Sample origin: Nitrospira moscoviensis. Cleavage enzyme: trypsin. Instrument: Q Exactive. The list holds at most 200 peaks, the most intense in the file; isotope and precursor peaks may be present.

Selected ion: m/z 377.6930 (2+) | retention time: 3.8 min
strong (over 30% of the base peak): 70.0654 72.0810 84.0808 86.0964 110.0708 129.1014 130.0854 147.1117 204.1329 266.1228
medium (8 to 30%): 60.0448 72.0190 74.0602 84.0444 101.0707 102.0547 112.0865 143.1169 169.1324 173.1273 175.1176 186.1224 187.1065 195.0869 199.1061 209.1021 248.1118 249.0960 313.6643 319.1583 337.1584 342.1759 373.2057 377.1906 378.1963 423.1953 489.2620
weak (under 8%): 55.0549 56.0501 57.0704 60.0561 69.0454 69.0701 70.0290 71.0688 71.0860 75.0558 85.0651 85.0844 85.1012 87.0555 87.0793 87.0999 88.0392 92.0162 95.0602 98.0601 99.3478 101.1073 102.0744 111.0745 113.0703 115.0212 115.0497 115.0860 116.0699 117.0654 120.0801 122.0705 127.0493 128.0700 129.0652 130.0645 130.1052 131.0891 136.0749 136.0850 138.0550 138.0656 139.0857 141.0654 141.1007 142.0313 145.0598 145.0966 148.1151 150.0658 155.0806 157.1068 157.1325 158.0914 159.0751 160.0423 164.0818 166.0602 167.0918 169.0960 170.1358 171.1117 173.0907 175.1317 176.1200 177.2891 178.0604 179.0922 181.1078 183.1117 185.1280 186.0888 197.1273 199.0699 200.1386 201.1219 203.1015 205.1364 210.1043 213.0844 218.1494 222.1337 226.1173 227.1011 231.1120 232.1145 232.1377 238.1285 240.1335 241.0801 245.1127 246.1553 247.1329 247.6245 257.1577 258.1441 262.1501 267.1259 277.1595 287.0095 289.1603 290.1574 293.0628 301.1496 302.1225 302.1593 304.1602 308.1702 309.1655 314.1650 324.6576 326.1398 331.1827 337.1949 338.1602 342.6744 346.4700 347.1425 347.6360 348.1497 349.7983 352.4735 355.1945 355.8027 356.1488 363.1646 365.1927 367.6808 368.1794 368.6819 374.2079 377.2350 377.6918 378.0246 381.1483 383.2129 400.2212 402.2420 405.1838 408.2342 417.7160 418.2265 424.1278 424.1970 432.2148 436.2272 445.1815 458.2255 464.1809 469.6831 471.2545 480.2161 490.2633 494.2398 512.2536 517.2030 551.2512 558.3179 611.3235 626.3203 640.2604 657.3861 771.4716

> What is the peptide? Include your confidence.
  AGHAVDGK, 99%

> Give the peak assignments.
84.08: imm(K-NH3)
129.10: y1-H2O
110.07: imm(H)
204.13: y2
266.12: b3
147.11: y1
130.09: y1-NH3
72.08: imm(V)
337.16: b4
489.26: y5
186.12: y2-H2O
319.16: y3
423.20: int(HAVD)
101.07: a2
313.66: y6^2
248.11: b3-H2O
342.18: y7^2
187.11: y2-NH3
101.11: imm(K)
205.14: y2+i
418.23: y4
267.13: b3+i
129.07: b2
314.17: y6^2+i
130.11: y1-H2O+i
342.67: y7^2+i
377.69: parent^2
309.17: a4
85.08: imm(K-NH3)+i
436.23: b5
490.26: y5+i
551.25: b6
111.07: imm(H)+i
238.13: a3
88.04: imm(D)
308.17: int(HAV)
148.12: y1+i
365.19: int(GHAV)
301.15: y3-H2O
471.25: y5-H2O
131.09: y1-NH3+i
408.23: a5
424.20: int(HAVD)+i
338.16: b4+i
626.32: y6
102.07: a2+i

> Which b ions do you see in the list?
b2, b3, b4, b5 and b6.

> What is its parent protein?
GatB/YqeY domain-containing protein (NITMOv2_1125, A0A0K2G9A9), residues 130 to 137.

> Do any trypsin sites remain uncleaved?
Zero.

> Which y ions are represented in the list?
y1, y2, y3, y4, y5, y6 and y7.